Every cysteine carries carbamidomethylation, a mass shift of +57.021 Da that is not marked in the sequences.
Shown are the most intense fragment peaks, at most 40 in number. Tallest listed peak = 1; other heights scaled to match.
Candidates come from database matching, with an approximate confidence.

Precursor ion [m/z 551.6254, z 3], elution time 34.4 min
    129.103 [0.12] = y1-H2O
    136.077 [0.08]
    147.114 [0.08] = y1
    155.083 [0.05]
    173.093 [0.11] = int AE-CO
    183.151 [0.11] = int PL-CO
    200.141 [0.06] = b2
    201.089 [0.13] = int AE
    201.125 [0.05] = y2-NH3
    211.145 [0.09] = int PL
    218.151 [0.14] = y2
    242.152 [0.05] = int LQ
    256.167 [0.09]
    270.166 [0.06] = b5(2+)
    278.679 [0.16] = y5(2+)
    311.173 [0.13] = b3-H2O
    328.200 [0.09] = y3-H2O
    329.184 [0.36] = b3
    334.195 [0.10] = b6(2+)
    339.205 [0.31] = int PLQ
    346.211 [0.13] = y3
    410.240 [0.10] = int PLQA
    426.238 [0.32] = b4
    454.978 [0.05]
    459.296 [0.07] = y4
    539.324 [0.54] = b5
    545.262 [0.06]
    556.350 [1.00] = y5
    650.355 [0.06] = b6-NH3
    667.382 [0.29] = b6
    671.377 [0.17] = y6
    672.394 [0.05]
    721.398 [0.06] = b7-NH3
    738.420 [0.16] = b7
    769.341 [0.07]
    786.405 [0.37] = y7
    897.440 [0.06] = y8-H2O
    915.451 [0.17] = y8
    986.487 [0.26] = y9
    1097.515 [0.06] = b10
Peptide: KAEPLQAEDDPLQAK (confident, 99%)
Modifications: none | Chemical formula: C71H117N19O26 | Theoretical neutral mass: 1651.8417 Da | Matched intensity: 93% | Bonds covered: 13 of 14 | Protein: Defensin-6 (DEFA6, Q01524) | Residues: 18-32 | Protein's organism: Homo sapiens | Stretches of unproven order: K1-A2

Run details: The sample analysed here came from Homo sapiens. The method of fragmentation was HCD.